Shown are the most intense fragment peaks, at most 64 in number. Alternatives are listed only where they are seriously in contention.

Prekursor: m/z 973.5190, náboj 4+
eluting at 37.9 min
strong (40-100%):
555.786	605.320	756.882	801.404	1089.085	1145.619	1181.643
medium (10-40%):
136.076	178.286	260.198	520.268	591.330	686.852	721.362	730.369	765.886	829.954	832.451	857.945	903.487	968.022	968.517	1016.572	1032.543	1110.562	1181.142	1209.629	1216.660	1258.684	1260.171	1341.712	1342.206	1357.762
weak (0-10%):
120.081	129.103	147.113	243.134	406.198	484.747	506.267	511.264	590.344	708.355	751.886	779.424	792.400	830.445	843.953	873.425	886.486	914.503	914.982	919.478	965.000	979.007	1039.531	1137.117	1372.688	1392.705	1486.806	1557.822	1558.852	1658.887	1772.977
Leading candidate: TTSHGRVGATAAVYSAAILEYLTAEVLELAGNASKDLK, almost certain
Modified residues: none; Elemental formula: C171H280N46O57; Calculated monoisotopic mass: 3890.0425 Da; Bond coverage: 24 of 37; Precursor neutral mass: 3890.047 Da; Order not shown by the fragments: T1-T10, G31-A33, S34-D36
Peak identities:
m/z 129.10: y1-H2O
m/z 136.08: Imm-Y
m/z 147.11: y1
m/z 243.13: internal LE
m/z 260.20: y2
m/z 406.20: internal LEY
m/z 484.75: b10++
m/z 511.26: b11-H2O++
m/z 520.27: b11++
m/z 555.79: b12++
m/z 590.34: y5
m/z 591.33: y17+++
m/z 605.32: b13++
m/z 686.85: b14++
m/z 721.36: b7-H2O
m/z 730.37: b15++
m/z 756.88: b16-H2O++
m/z 765.89: b16++
m/z 779.42: y15++
m/z 792.40: b17-H2O++
m/z 801.40: b17++
m/z 829.95: y16++
m/z 832.45: y8
m/z 857.95: b18++
m/z 886.49: y17++
m/z 903.49: y9
m/z 968.02: y18++
m/z 968.52: y18++ iso1
m/z 979.01: b20++
m/z 1016.57: y10
m/z 1032.54: y19++
m/z 1039.53: b11
m/z 1089.09: y20++
m/z 1110.56: b12
m/z 1137.12: y21-NH3++
m/z 1145.62: y11
m/z 1181.14: y22++
m/z 1181.64: a13
m/z 1209.63: b13
m/z 1216.66: y23++
m/z 1258.68: y12
m/z 1260.17: y24++
m/z 1341.71: y25++
m/z 1342.21: y25++ iso1
m/z 1357.76: y13
m/z 1372.69: b14
m/z 1486.81: y14
m/z 1557.82: y15
m/z 1658.89: y16

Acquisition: This one is from Mus musculus. The study asks how the NMD endonuclease SMG6 acts in male germ cells and whether it links to the chromatoid body and the piRNA pathway. Testis lysates from adult mice were immunoprecipitated with anti-SMG6, anti-SMG7 or rabbit IgG control, and the bound proteins were identified by mass spectrometry. Sample details: material: chromatoid body from testis; genotype: control (Smg6 floxed, Ngn3-Cre negative); extract: DDX4 immunoprecipitation (chromatoid body isolation). Digestion: trypsin. Data were collected with HCD fragmentation on LTQ Orbitrap Elite.